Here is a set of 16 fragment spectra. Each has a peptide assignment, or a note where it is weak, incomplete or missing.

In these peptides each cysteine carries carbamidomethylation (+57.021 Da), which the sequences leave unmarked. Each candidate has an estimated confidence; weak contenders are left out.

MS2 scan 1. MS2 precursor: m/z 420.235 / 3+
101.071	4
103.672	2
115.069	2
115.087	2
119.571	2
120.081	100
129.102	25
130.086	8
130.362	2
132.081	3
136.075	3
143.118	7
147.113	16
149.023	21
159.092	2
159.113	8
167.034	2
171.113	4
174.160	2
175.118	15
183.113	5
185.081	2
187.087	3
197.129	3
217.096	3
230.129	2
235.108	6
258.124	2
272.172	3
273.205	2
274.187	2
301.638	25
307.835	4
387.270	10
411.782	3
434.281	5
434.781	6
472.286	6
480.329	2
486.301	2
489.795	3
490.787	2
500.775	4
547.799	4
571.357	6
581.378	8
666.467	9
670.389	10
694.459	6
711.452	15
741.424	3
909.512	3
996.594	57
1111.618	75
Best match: FDERPNIIVR (firm, 99%)
Modifications: none
Explained intensity: 55%
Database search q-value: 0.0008
Organism: Xenopus laevis
Order not shown by the fragments: P5-I7
Marked peaks: 175.12: y1, 274.19: y2, 387.27: y3, 711.45: y6, 434.28: y7++, 996.59: y8, 1111.62: y9, 489.80: y8-H2O++, 547.80: y9-NH3++, 235.11: a2, 120.08: immonium F

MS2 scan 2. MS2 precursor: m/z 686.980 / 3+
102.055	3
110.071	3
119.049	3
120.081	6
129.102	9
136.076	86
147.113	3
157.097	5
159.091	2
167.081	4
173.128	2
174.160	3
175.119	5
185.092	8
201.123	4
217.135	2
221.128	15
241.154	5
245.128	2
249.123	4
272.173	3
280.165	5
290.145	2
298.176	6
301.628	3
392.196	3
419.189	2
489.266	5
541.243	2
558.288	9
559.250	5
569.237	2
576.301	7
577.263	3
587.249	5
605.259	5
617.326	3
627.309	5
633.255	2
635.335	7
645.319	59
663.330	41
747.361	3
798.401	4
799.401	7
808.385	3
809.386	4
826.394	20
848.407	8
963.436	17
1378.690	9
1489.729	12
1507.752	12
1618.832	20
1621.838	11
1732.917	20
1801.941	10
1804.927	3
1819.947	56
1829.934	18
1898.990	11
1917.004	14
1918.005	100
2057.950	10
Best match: TFSSSMLENVDTTNLEDR (good, 90%)
Modifications: none
Explained intensity: 9%
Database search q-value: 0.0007
Order not shown by the fragments: T1-F2, S3-V10, T13-L15
Marked peaks: 175.12: y1, 290.15: y2, 419.19: y3, 747.36: y6, 848.41: y7, 963.44: y8, 249.12: b2, 221.13: a2, 102.06: immonium E, 120.08: immonium F

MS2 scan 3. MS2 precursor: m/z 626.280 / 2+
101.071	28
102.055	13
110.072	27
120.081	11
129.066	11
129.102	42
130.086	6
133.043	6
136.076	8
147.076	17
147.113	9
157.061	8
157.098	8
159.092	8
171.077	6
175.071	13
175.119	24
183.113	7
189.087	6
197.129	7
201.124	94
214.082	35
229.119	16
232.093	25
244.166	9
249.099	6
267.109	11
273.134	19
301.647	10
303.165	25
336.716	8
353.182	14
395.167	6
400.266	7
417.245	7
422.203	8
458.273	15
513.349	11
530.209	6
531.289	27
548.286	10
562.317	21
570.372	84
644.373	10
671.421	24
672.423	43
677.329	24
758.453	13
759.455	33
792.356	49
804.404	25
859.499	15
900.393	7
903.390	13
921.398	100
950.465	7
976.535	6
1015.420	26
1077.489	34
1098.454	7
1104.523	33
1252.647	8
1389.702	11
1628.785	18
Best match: SSGVEDEMLER (firm, 99%)
Modifications: none
Explained intensity: 30%
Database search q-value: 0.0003
Organism: Xenopus laevis
Order not shown by the fragments: L9-E10
Marked peaks: 175.12: y1, 417.25: y3, 548.29: y4, 677.33: y5, 792.36: y6, 921.40: y7, 1077.49: y9, 175.07: b2, 232.09: b3, 903.39: y7-H2O, 157.06: b2-H2O, 214.08: b3-H2O, 147.08: a2, 102.06: immonium E

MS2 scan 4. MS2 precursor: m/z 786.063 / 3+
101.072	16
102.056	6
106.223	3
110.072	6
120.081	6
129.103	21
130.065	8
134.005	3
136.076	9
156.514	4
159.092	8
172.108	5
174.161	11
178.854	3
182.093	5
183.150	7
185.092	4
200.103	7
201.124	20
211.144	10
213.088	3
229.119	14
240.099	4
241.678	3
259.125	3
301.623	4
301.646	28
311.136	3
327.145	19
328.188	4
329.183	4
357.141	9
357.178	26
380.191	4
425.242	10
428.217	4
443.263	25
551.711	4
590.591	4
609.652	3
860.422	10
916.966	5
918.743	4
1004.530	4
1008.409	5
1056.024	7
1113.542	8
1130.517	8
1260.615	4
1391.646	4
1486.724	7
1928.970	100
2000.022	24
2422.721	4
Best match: VEQAPIVDIMFHDFRDPAQK (good, 90%)
Modifications: none
Explained intensity: 66%
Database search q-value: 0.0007
Order not shown by the fragments: V1-E2, P5-I9, H12-D16, P17-K20
Marked peaks: 443.26: y4, 1113.54: y9, 1260.62: y10, 1391.65: y11, 1928.97: y16, 2000.02: y17, 229.12: b2, 357.18: b3, 428.22: b4, 129.10: y1-H2O, 1486.72: y12-H2O, 1056.02: y18-NH3++, 201.12: a2, 329.18: a3, 172.11: internal-QA-CO, 183.15: internal-PI-CO, 185.09: internal-DP-CO, 200.10: internal-QA, 211.14: internal-PI, 213.09: internal-DP, 328.19: internal-IVD, 425.24: internal-PIVD, 101.07: immonium Q, 102.06: immonium E, 110.07: immonium H, 120.08: immonium F

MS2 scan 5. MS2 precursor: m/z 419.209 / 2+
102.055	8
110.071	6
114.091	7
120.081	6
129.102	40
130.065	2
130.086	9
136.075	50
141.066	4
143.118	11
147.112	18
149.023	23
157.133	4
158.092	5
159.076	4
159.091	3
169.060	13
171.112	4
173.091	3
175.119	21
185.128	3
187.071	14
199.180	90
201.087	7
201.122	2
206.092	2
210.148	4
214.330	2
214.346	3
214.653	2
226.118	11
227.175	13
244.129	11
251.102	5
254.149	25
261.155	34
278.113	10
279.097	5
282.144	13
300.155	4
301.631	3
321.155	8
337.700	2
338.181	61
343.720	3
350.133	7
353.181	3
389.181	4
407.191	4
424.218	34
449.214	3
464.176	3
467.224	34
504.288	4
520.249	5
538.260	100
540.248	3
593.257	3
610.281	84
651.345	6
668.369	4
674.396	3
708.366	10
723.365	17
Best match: EGIAEYR (firm, 99%)
Modifications: none
Explained intensity: 40%
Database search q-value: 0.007
Order not shown by the fragments: none
Marked peaks: 175.12: y1, 338.18: y2, 467.22: y3, 538.26: y4, 651.35: y5, 708.37: y6, 187.07: b2, 300.16: b3, 158.09: y1-NH3, 321.16: y2-NH3, 449.21: y3-H2O, 520.25: y4-H2O, 169.06: b2-H2O, 282.14: b3-H2O, 353.18: b4-H2O, 102.06: a1, 159.08: a2, 136.08: immonium Y

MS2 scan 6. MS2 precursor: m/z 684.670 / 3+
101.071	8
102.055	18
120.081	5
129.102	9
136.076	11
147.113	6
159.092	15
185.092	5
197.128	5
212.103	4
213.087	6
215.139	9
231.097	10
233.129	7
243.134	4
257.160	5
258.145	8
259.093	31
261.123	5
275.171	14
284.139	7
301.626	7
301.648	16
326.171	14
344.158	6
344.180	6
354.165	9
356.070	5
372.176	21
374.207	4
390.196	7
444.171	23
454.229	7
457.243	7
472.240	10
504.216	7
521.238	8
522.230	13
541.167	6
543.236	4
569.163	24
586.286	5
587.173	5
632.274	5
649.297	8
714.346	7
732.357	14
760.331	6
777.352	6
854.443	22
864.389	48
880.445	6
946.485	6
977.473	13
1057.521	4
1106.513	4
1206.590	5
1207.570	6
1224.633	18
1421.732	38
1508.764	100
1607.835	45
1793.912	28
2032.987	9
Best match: QTLEPYLTEISQQMDQK (firm, 99%)
Modifications: none
Explained intensity: 37%
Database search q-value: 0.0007
Order not shown by the fragments: Q1-E4, P5-Y6
Marked peaks: 147.11: y1, 275.17: y2, 390.20: y3, 521.24: y4, 261.12: y4++, 649.30: y5, 777.35: y6, 864.39: y7, 977.47: y8, 1106.51: y9, 1207.57: y10, 472.24: b4, 732.36: b6, 946.49: b8, 129.10: y1-H2O, 257.16: y2-H2O, 258.15: y2-NH3, 504.22: y4-NH3, 632.27: y5-NH3, 760.33: y6-NH3, 212.10: b2-H2O, 213.09: b2-NH3, 326.17: b3-NH3, 454.23: b4-H2O, 714.35: b6-H2O, 1057.52: b9-H2O, 101.07: a1, 344.16: internal-SQQ, 344.18: internal-TLE, 374.21: internal-PYL, 457.24: internal-ISQQ, 102.06: immonium E, 136.08: immonium Y

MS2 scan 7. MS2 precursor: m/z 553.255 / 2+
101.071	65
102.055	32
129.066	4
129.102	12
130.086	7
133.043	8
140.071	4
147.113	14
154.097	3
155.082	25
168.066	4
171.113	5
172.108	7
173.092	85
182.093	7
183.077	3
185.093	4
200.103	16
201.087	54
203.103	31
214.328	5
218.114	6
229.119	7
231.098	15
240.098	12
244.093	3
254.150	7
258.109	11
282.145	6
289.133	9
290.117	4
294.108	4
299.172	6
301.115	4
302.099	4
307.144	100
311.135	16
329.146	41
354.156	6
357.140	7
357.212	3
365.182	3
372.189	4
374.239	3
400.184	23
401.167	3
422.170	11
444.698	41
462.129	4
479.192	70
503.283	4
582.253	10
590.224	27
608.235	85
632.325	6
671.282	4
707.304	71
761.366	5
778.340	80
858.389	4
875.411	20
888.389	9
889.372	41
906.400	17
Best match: TENEEEQVK (good, 90%)
Modifications: none
Explained intensity: 18%
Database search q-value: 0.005
Order not shown by the fragments: T1-E2, Q7-V8
Marked peaks: 147.11: y1, 374.24: y3, 503.28: y4, 632.33: y5, 761.37: y6, 875.41: y7, 231.10: b2, 129.10: y1-H2O, 130.09: y1-NH3, 357.21: y3-NH3, 858.39: y7-NH3, 203.10: a2, 101.07: immonium Q, 102.06: immonium E

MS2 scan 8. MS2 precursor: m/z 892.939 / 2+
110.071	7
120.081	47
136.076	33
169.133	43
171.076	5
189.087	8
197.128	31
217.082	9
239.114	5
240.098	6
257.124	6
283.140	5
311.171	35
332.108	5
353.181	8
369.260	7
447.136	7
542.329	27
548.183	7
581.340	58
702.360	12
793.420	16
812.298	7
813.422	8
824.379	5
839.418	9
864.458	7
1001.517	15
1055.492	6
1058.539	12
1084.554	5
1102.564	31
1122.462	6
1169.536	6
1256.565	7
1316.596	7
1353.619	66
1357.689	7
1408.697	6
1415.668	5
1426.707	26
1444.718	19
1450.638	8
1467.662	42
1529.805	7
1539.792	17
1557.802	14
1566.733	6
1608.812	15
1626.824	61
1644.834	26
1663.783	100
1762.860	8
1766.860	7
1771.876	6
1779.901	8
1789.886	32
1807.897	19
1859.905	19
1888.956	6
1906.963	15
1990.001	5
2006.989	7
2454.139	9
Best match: QQIVNEEGTELFSYK (tentative, 60%)
Marked peaks: 1316.60: y11, 1415.67: y12, 257.12: b2, 1055.49: y9-H2O, 239.11: b2-H2O, 240.10: b2-NH3, 353.18: b3-NH3, 824.38: b7-NH3, 120.08: immonium F, 136.08: immonium Y

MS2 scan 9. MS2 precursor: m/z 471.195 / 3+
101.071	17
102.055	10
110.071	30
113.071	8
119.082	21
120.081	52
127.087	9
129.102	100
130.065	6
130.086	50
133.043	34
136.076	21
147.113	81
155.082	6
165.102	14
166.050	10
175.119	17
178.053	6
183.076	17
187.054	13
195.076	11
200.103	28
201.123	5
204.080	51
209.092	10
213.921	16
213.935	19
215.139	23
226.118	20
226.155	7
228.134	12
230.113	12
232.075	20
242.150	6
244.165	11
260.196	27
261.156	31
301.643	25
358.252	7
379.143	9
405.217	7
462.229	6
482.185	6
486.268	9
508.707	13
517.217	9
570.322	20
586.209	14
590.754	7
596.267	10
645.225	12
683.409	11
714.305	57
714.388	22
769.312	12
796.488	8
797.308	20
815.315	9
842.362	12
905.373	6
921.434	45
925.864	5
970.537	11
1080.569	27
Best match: CAFQGDHGYDNK (firm, 99%)
Modifications: only the fixed ones
Explained intensity: 44%
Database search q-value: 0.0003
Order not shown by the fragments: C1-A2, G5-H7, G8-D10
Marked peaks: 147.11: y1, 261.16: y2, 596.27: y5, 905.37: y8, 517.22: y9++, 590.75: y10++, 232.08: b2, 379.14: b3, 129.10: y1-H2O, 130.09: y1-NH3, 508.71: y9-NH3++, 133.04: a1, 204.08: a2, 101.07: immonium Q, 110.07: immonium H, 120.08: immonium F, 136.08: immonium Y

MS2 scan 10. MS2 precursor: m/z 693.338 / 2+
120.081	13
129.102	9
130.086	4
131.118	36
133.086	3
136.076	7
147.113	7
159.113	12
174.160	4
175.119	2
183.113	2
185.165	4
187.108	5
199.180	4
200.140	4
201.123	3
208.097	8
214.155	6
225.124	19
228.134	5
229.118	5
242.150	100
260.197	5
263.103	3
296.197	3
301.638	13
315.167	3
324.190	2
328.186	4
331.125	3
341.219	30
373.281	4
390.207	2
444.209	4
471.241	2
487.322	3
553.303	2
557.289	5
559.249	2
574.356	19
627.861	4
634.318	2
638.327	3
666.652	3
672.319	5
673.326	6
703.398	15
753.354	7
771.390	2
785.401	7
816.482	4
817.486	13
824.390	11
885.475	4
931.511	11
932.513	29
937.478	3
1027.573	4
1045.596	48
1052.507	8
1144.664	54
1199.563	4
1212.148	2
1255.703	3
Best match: SVFDLADTFQSR (good, 90%)
Modifications: none
Explained intensity: 11%
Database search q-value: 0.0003
Organism: Xenopus laevis
Order not shown by the fragments: S1-V2, T8-F9, Q10-S11
Marked peaks: 175.12: y1, 390.21: y3, 638.33: y5, 753.35: y6, 824.39: y7, 937.48: y8, 1052.51: y9, 1199.56: y10, 187.11: b2, 159.11: a2, 120.08: immonium F

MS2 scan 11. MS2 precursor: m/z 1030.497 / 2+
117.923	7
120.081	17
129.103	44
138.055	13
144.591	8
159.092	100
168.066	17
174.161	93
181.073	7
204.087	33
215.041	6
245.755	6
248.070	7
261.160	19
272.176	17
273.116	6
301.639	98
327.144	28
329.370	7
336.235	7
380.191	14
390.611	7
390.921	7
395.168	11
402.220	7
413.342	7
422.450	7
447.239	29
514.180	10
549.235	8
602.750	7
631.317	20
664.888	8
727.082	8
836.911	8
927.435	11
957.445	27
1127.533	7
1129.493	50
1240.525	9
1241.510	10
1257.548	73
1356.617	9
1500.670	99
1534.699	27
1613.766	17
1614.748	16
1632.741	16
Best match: LFWLGSVQGDYYGEQAAR (good, 90%)
Modifications: none
Explained intensity: 44%
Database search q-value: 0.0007
Order not shown by the fragments: L1-F2, G5-S6, G9-D10, G13-R18
Marked peaks: 631.32: y6, 957.45: y8, 1129.49: y10, 1257.55: y11, 1356.62: y12, 1500.67: y14, 1613.77: y15, 261.16: b2, 447.24: b3, 1240.53: y11-NH3, 120.08: immonium F, 159.09: immonium W

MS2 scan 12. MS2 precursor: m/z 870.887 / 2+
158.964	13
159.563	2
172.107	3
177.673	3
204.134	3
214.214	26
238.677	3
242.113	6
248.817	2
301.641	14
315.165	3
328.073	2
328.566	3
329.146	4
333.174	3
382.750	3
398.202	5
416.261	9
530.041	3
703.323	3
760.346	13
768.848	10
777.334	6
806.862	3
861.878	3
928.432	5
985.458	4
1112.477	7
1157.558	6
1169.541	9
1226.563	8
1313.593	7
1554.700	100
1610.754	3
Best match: GEPGSSGPSGPAGPSGEEGK (firm, 99%)
Modifications: none
Explained intensity: 61%
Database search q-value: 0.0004
Organism: Xenopus laevis
Order not shown by the fragments: G1-E2, P3-S5, P8-S9, P11-A12, P14-E17, G19-K20
Marked peaks: 204.13: y2, 333.17: y3, 703.32: y7, 760.35: y8, 928.43: y10, 985.46: y11, 1169.54: y13, 1226.56: y14, 1313.59: y15, 1554.70: y18, 315.17: y3-H2O, 768.85: y18-H2O++, 861.88: precursor-H2O++, 242.11: internal-PGS, 329.15: internal-PGSS

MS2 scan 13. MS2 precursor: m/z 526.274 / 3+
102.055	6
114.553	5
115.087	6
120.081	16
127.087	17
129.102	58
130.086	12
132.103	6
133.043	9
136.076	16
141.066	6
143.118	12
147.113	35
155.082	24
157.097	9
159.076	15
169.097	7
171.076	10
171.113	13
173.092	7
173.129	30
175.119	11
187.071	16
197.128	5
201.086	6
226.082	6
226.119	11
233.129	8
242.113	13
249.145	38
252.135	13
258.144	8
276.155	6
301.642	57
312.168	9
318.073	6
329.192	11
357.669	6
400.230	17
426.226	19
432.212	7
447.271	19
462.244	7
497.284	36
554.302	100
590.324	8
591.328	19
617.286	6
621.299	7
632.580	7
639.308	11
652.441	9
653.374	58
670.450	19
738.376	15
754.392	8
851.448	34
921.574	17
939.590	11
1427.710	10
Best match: GEPGSVGPSGVVGPAGPR (good, 90%)
Modifications: none
Explained intensity: 34%
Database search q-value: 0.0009
Order not shown by the fragments: G1-E2, P3-V11, G16-P17
Marked peaks: 175.12: y1, 329.19: y3, 400.23: y4, 497.28: y5, 249.15: y5++, 554.30: y6, 653.37: y7, 187.07: b2, 312.17: y3-NH3, 159.08: a2, 226.12: internal-GPA, 242.11: internal-PGS, 102.06: immonium E

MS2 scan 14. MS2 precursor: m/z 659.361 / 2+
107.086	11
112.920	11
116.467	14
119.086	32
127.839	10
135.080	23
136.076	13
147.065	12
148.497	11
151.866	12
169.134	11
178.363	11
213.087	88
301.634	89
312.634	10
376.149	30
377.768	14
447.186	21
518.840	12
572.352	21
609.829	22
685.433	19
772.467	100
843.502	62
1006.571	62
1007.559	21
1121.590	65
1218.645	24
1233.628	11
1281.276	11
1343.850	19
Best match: VPDYASLLQGVR (firm, 99%)
Modifications: none
Explained intensity: 62%
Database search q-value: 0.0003
Organism: Xenopus laevis
Order not shown by the fragments: L8-R12
Marked peaks: 572.35: y5, 685.43: y6, 772.47: y7, 843.50: y8, 1006.57: y9, 1121.59: y10, 1218.65: y11, 609.83: y11++, 169.13: a2, 213.09: internal-PD, 376.15: internal-PDY, 447.19: internal-PDYA, 136.08: immonium Y

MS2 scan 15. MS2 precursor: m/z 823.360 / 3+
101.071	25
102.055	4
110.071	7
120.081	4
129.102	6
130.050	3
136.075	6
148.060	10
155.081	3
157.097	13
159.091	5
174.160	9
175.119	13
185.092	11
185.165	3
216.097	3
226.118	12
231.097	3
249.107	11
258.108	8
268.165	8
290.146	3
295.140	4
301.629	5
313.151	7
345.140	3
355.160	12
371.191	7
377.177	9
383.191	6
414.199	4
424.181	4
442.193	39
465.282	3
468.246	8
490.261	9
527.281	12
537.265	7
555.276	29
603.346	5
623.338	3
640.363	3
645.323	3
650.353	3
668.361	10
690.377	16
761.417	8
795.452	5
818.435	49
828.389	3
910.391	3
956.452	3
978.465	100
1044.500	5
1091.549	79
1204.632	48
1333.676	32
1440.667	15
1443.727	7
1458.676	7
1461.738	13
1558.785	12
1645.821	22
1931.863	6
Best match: LPGIDYVNGDLQCHSFDSSNTE (tentative, 60%)
Marked peaks: 148.06: y1, 249.11: y2, 268.17: b3, 1044.50: b10, 1931.86: b17, 130.05: y1-H2O, 231.10: y2-H2O, 345.14: y3-H2O, 101.07: immonium Q, 102.06: immonium E, 110.07: immonium H, 120.08: immonium F, 136.08: immonium Y

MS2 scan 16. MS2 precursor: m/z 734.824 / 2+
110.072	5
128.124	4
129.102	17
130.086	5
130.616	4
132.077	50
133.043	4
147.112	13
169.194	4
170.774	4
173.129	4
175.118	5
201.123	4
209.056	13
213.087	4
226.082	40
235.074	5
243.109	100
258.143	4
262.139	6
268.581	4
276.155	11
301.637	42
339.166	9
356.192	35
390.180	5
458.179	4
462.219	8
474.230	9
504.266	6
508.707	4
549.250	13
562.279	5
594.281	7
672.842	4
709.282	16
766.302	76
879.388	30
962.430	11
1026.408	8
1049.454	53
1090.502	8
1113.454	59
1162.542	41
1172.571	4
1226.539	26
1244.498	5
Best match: NQLSM[Oxidation]IGCSGEEK (firm, 99%)
Modifications: oxidation on M5
Explained intensity: 73%
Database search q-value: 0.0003
Order not shown by the fragments: N1-Q2, S4-M5, G10-E11
Marked peaks: 147.11: y1, 276.16: y2, 462.22: y4, 549.25: y5, 709.28: y6, 766.30: y7, 879.39: y8, 1113.45: y10, 1226.54: y11, 243.11: b2, 356.19: b3, 129.10: y1-H2O, 130.09: y1-NH3, 258.14: y2-H2O, 962.43: y9-CH4SO, 1049.45: y10-CH4SO, 1162.54: y11-CH4SO, 226.08: b2-NH3, 339.17: b3-NH3, 173.13: internal-LS-CO, 201.12: internal-LS, 235.07: internal-SM[Oxidation], 133.04: immonium C(cam)

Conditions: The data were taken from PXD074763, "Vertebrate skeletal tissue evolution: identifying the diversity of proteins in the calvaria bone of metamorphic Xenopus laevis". Biological source: Xenopus laevis. The proteins had been digested by trypsin. The mass spectrometer was Q Exactive HF-X. Fragments with a clear isotope pattern were recalculated as singly charged ions.